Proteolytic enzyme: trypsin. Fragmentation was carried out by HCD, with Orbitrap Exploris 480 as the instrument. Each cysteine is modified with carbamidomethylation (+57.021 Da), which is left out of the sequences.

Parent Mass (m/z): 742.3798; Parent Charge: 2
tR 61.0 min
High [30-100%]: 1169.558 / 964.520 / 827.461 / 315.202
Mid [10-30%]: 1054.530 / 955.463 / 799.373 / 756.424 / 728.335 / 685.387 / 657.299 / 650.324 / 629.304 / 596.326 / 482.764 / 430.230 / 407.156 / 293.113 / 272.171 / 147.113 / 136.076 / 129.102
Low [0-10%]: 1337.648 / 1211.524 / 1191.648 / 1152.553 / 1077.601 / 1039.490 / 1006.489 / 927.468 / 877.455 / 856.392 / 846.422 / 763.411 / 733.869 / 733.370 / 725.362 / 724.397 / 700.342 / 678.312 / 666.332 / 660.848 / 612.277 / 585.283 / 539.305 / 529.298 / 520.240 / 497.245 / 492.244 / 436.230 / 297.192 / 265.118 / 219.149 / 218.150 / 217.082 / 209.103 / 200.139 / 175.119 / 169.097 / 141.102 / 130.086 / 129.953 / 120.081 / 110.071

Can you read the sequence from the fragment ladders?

Given a precursor m/z of 742.3798 and a charge of 2+, the neutral mass equals 1482.745 Da.

Starting from water plus a proton (19.018), the y series reads from the C-terminus:
y1 147.113: +128.095 = K
y2 218.150: +71.037 = A
y3 315.202: +97.052 = P
y4 430.230: +115.028 = D
y5 529.298: +99.068 = V
y 685.387: +156.089 = a gap that could be R, or G + V
y 756.424: +71.037 = A
y 827.461: +71.037 = A
y 964.520: +137.059 = H
y 1077.601: +113.081 = L/I
y 1191.648: +114.047 = N
Subtracting the last y ion from MH+: 292.10 = a gap that could be E + Y

b-ion series, N-terminus onward, starting at 1.007 (a proton):
b2 293.113: +292.106 = a gap that could be E + Y
b3 407.156: +114.043 = N
b4 520.240: +113.084 = L/I
b5 657.299: +137.059 = H
b6 728.335: +71.036 = A
b7 799.373: +71.038 = A
b8 856.392: +57.019 = G
b9 955.463: +99.071 = V
b10 1054.530: +99.067 = V
b11 1169.558: +115.028 = D
b13 1337.648: +168.090 = a gap that could be A + P
Last b ion to MH+ minus water: 128.09 = K

Partial sequence: {292.106}NLHAAGVVDPAK. Read L as L or I.

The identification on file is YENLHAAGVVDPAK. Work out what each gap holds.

YE accounts for the 292.106 gap (calc. 292.106).
Whole peptide: calculated 1482.747 Da, measured 1482.745.

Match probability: 0.99
Interpreted peaks: 110.07 = imm. H, 129.10 = y1-H2O, 130.09 = y1-NH3, 136.08 = imm. Y, 141.10 = internal PA-CO, 147.11 = y1, 169.10 = internal PA, 200.14 = y2-H2O, 209.10 = internal HA, 218.15 = y2, 265.12 = a2, 293.11 = b2, 297.19 = y3-H2O, 315.20 = y3, 407.16 = b3, 430.23 = y4, 436.23 = internal NLHA, 482.76 = y10 2+, 492.24 = a4, 520.24 = b4, 529.30 = y5, 539.31 = y11 2+, 585.28 = b11 2+, 596.33 = y12 2+, 629.30 = a5, 657.30 = b5, 660.85 = y13 2+, 685.39 = y7, 700.34 = a6, 728.34 = b6, 733.37 = precursor-H2O 2+, 733.87 = precursor-NH3 2+, 756.42 = y8, 799.37 = b7, 827.46 = y9, 856.39 = b8, 927.47 = a9, 955.46 = b9, 964.52 = y10, 1054.53 = b10, 1077.60 = y11, 1169.56 = b11, 1191.65 = y12, 1337.65 = b13